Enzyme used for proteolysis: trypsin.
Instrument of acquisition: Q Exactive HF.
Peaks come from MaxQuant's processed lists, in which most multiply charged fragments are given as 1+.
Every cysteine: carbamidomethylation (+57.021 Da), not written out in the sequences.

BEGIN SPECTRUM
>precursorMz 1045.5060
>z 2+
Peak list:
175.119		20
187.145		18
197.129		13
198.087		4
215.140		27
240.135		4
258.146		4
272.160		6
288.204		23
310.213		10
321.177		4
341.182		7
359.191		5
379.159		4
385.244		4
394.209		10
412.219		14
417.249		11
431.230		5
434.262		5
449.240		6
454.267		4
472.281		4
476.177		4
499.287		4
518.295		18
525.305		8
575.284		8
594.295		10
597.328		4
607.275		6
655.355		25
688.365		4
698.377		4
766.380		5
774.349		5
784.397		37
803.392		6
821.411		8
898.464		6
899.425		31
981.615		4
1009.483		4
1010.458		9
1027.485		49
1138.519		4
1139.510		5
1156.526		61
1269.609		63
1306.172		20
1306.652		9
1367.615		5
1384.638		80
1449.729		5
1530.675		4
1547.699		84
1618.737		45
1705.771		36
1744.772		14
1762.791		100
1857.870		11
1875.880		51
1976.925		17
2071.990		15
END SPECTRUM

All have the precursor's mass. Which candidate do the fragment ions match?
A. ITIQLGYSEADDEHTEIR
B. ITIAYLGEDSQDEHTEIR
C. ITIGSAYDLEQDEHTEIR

Which one? C, ITIGSAYDLEQDEHTEIR.

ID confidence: confident
Ions assigned:
  175.119 y1 +R
  288.204 y2 +I
  417.249 y3 +E
  518.295 y4 +T
  655.355 y5 +H
  784.397 y6 +E
  899.425 y7 +D
  1027.485 y8 +Q
  1156.526 y9 +E
  1269.609 y10 +L
  1384.638 y11 +D
  1547.699 y12 +Y
  774.349 y12²⁺
  1618.737 y13 +A
  1705.771 y14 +S
  1762.791 y15 +G
  1875.880 y16 +I
  1976.925 y17 +T
  215.140 b2 +IT
  385.244 b4 +IG
  472.281 b5 +S
  821.411 b8 +AYD
  766.380 y6-H2O
  1010.458 y8-NH3
  1138.519 y9-H2O
  1139.510 y9-NH3
  1367.615 y11-NH3
  1530.675 y12-NH3
  1744.772 y15-H2O
  1857.870 y16-H2O
  197.129 b2-H2O
  310.213 b3-H2O
  454.267 b5-H2O
  525.305 b6-H2O
  688.365 b7-H2O
  803.392 b8-H2O
  187.145 a2
  240.135 int(IGS-H2O)
  258.146 int(IGS)
  272.160 int(TIG)
  359.191 int(TIGS)
  379.159 int(GSAY)